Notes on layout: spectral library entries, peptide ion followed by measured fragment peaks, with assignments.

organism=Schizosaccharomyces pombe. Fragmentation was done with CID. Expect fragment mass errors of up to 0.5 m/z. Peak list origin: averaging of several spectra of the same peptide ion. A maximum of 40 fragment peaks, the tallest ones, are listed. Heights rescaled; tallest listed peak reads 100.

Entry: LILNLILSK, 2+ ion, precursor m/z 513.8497
913.60 | 2
881.20 | 2
801.60 | 29 = y_7 isotope
800.40 | 100 = y_7
793.60 | 2
783.60 | 2
777.40 | 3
766.40 | 2
688.50 | 5 = y_6 isotope
687.40 | 12 = y_6
681.50 | 3 = b_6 isotope
680.40 | 5 = b_6
663.20 | 3
588.00 | 2
573.30 | 6 = y_5
569.00 | 2
567.30 | 2 = b_5
550.40 | 3 = b_5-NH3
495.90 | 3
485.20 | 2
481.80 | 2
478.30 | 2
477.70 | 2
470.30 | 3
467.60 | 2
464.00 | 1
460.40 | 8
441.40 | 3
409.20 | 1
391.80 | 1
347.30 | 9 = y_3
339.70 | 3
320.20 | 2
295.20 | 1
235.00 | 2
234.10 | 3 = y_2
228.20 | 2
227.10 | 17 = b_2
200.20 | 2
199.00 | 13 = a_2
Probability: 0.99

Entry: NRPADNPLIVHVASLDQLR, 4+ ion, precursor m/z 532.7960
817.50 | 9
743.30 | 12 = b_14^2+
734.70 | 8
734.10 | 23
731.20 | 41 = y_13^2+
722.20 | 12
690.80 | 17
682.60 | 33 = y_12^2+
668.40 | 23 = b_6
626.50 | 50
625.70 | 100
624.40 | 30
617.10 | 10
575.50 | 9
570.00 | 11
569.40 | 35 = y_10^2+
524.40 | 75
523.80 | 54
521.70 | 26
519.80 | 24
518.40 | 11
515.30 | 19
514.40 | 11 = y_4-NH3
512.30 | 10
511.30 | 12
506.10 | 10
496.50 | 17 = b_9^2+
490.20 | 9
488.40 | 9
487.90 | 69
485.70 | 18
477.40 | 12
440.30 | 13
439.70 | 31
431.20 | 14
425.70 | 13
417.10 | 13
416.40 | 14 = y_3
383.30 | 19 = b_7^2+
374.70 | 9
Probability: 0.99

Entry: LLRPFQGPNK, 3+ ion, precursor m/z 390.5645
627.40 | 4 = b_5
567.30 | 3
566.20 | 7
529.00 | 54 = y_9^2+
520.10 | 7
500.00 | 3
499.20 | 3
490.70 | 3
485.60 | 4
478.50 | 3
473.50 | 15
472.20 | 100 = y_8^2+
464.40 | 3
463.60 | 11
453.90 | 3
452.70 | 4
416.30 | 3 = y_4 isotope
415.20 | 34 = y_4
406.80 | 8 = b_7^2+
384.40 | 6
383.60 | 10
381.50 | 13
380.60 | 19
378.80 | 12
378.40 | 50 = b_6^2+
376.40 | 3
375.20 | 3
374.30 | 3
373.20 | 7
372.30 | 5
369.50 | 5
364.30 | 5
358.10 | 7 = y_3
354.30 | 3
322.90 | 8
314.30 | 4 = b_5^2+
300.40 | 8
288.40 | 3
227.20 | 7 = b_2
199.10 | 11 = a_2
Probability: 0.99

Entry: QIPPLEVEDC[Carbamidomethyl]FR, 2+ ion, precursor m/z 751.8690
1262.50 | 2 = y_10 isotope
1261.50 | 20 = y_10
1164.50 | 2
1003.40 | 2 = b_9-H2O
954.30 | 3 = y_7
825.30 | 4 = y_6
743.50 | 2
742.90 | 35 = parent-H2O^2+
734.20 | 1
726.10 | 4 = y_5
716.00 | 1
661.40 | 1 = b_6-NH3
631.30 | 100 = y_10^2+
622.40 | 1
597.30 | 2 = y_4
532.20 | 1 = b_5-NH3
482.20 | 3 = y_3
437.30 | 2
Probability: 0.99